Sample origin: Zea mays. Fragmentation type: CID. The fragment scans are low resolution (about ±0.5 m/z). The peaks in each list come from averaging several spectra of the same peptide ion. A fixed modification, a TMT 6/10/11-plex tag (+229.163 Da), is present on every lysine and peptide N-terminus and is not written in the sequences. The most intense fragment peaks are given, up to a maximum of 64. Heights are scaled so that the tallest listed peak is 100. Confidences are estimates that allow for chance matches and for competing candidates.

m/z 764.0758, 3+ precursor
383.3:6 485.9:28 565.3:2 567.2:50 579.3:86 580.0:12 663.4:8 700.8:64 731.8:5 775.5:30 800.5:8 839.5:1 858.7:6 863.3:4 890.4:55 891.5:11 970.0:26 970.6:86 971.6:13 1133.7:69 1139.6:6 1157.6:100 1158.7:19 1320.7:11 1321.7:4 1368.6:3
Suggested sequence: QISELGIYPAVDPLDSTSR, probability 0.90
Matched intensity: 83% | Backbone bonds with an ion: 6 of 18 | From protein: ATP synthase subunit beta, mitochondrial (ATPB, P19023) | Residues: 412-430
Peak labels:
383.3 6 ?
485.9 28 b7++
565.3 2 y5
567.2 50 ?
579.3 86 y11++
580.0 12 ?
663.4 8 ?
700.8 64 b11++
731.8 5 ?
775.5 30 y7
800.5 8 b5
839.5 1 b6-H2O
858.7 6 ?
863.3 4 ?
890.4 55 y8
891.5 11 y8 13C
970.0 26 ?
970.6 86 b7
971.6 13 b7 13C
1133.7 69 b8
1139.6 6 y11-H2O
1157.6 100 y11
1158.7 19 y11 13C
1320.7 11 y12
1321.7 4 y12 13C
1368.6 3 ?